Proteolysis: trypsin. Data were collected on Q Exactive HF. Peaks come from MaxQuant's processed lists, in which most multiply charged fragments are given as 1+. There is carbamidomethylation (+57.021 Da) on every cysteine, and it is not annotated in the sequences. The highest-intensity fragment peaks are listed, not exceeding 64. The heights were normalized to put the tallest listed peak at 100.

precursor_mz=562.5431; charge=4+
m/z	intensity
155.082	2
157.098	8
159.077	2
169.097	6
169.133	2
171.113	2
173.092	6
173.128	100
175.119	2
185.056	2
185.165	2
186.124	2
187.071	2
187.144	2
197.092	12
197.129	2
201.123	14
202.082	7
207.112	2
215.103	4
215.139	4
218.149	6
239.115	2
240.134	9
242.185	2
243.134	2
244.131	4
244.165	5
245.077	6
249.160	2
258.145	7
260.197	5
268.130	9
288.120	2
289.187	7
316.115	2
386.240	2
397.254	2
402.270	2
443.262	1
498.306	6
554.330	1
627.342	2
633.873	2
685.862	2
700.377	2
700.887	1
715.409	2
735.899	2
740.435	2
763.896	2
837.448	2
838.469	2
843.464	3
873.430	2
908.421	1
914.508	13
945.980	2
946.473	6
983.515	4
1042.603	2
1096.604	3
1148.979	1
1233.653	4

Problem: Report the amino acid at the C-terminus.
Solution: K (lysine).

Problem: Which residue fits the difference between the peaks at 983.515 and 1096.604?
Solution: Delta = 113.089; match: leucine or isoleucine (L/I) (residue mass 113.084).

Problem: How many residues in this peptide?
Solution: Number of residues: 20.

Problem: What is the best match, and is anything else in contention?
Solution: SIGVSNYGVHHLDQLETHIK
Probability: 99%

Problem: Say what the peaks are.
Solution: 260.197 (y2); 397.254 (y3); 498.306 (y4); 627.342 (y5); 740.435 (y6); 983.515 (y8); 1096.604 (y9); 1233.653 (y10); 685.862 (y11 2+); 763.896 (y13 2+); 945.980 (y16 2+); 201.123 (b2); 258.145 (b3); 242.185 (y2-H2O); 240.134 (b3-H2O); 173.128 (a2); 157.098 (internal-GV); 171.113 (internal-IG); 202.082 (internal-SN); 215.139 (internal-LE-CO); 239.115 (internal-TH); 243.134 (internal-LE); 244.131 (internal-GVS)

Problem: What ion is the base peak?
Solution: The peak at m/z 173.128 is a2: the first 2 residues (SI), charge 1+, minus CO.

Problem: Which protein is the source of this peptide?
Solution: NADP-dependent oxidoreductase domain-containing protein (BJF96_g7386, A0AA45AJE7), residues 141 to 160; the same sequence is also encoded elsewhere (other genes: 1).

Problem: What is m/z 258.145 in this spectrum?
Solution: m/z 258.145 is b3: the first 3 residues (SIG), charge 1+.